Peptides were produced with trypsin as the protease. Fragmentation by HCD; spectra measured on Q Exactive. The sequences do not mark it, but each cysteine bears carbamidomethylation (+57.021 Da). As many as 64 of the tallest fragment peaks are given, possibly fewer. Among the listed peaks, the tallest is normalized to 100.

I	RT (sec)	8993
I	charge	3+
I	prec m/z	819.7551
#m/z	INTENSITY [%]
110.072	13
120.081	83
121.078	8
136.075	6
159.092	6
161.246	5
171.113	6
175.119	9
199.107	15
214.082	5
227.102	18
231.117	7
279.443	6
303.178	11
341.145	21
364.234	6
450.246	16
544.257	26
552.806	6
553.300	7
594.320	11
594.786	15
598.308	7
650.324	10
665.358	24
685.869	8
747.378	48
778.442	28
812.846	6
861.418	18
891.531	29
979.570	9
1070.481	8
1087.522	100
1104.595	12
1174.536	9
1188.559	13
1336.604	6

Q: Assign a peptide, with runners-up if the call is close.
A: LLHETALLSSGFTPENPAEFGAR
Confidence: very strong, 99%
Next best: none

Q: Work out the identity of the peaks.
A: 110.072 Imm-H, 120.081 Imm-F, 171.113 int TP-CO, 175.119 y1, 199.107 int TP, 227.102 int PE, 303.178 y3, 341.145 int PEN, 364.234 b3, 450.246 y4, 544.257 y10(2+), 552.806 b11-H2O(2+), 594.320 b5, 594.786 y11(2+), 650.324 y6, 665.358 b6, 685.869 b13(2+), 747.378 y7, 778.442 b7, 861.418 y8, 891.531 b8, 1070.481 y10-NH3, 1087.522 y10, 1104.595 b11-H2O, 1188.559 y11

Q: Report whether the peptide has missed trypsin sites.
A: No.

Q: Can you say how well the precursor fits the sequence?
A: Using the theoretical m/z of 819.7518, one obtains an error of +4.0 ppm.

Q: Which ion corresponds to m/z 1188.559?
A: What appears at m/z 1188.559 is y11, namely the last 11 residues (TPENPAEFGAR), charge 1+.